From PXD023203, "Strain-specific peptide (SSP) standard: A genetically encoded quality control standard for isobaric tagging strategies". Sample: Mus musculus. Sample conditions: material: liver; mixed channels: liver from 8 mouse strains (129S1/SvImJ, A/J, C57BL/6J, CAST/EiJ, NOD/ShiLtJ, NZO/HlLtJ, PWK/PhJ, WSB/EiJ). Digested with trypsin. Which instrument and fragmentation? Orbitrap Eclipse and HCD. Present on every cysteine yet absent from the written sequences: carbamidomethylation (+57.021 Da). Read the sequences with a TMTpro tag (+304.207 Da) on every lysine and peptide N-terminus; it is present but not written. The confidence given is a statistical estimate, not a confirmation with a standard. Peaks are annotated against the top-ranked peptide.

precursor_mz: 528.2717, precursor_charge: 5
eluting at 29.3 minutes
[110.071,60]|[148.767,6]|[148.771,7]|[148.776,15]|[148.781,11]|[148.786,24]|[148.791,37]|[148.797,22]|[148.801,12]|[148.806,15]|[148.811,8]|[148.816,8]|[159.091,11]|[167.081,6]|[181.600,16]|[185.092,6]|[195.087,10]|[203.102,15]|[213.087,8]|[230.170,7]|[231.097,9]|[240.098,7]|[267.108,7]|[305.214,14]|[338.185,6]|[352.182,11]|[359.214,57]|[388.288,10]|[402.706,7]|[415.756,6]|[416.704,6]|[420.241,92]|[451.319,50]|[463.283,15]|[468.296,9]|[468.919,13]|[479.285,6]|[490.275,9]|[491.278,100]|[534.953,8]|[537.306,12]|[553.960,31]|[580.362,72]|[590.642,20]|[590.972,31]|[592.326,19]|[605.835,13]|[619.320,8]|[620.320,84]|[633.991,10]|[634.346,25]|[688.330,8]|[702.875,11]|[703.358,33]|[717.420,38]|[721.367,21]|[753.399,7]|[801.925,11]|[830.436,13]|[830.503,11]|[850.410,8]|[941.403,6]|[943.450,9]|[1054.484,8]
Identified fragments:
b2 491.28
b1 420.24
b3 620.32
y2 580.36
Imm-H 110.07
y3 2+ 359.21
y1 451.32
y3 717.42
b4-H2O 703.36
y12 3+ 553.96
y8 2+ 634.35
b4 721.37
a3 592.33
a2 463.28
internal ET-CO 203.10
tag ion 305.21
y12 2+ 830.44
y7 2+ 605.84
y9 3+ 468.92
y6 2+ 537.31
Imm-W 159.09
y9 2+ 702.88
y11 2+ 801.93
y4 830.50
internal HG 195.09
internal ET 231.10
internal ET-H2O 213.09
y11 3+ 534.95
b5 850.41
internal HE 267.11
y10 2+ 753.40
y4 2+ 415.76
Peptide candidates: {"DAETEQGPTHGHGWLHEK": "high, 99%"}
Formula: C103[13C]14H175N29[15N]4O36; Backbone bonds with an ion: 16 of 17; Protein: Kininogen-1 (Kng1, O08677); Protein positions: 414-431; Organism: Mus musculus; Observed mass: 2636.322 Da; Order taken from the database: G13-W14